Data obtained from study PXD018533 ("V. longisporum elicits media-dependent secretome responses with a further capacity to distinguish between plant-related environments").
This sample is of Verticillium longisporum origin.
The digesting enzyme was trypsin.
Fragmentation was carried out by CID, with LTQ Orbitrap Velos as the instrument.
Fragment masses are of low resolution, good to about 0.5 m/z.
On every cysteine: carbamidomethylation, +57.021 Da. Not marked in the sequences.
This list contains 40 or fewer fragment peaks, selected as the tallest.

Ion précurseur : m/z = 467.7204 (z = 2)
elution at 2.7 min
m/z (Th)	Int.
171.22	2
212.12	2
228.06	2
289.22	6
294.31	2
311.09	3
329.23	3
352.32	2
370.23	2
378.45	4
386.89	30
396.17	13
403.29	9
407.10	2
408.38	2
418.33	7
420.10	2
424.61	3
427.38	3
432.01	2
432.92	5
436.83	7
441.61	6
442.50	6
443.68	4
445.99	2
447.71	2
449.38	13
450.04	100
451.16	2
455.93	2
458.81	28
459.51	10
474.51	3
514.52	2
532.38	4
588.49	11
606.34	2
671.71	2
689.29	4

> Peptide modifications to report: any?
No, nothing to report.

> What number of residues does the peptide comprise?
Its length is 9 residues.

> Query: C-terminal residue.
That is arginine (R).

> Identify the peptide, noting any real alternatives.
#1 GSTTNANNR (0.99)

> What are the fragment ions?
y2 = 289.22 | b4-H2O = 329.23 | y7-H2O++ = 386.89 | y7++ = 396.17 | y3 = 403.29 | parent-H2O++ = 458.81 | y4 = 474.51 | b6 = 532.38 | y5 = 588.49 | y6 = 689.29

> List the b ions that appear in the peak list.
b6.

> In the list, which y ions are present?
y2, y3, y4, y5, y6 and y7.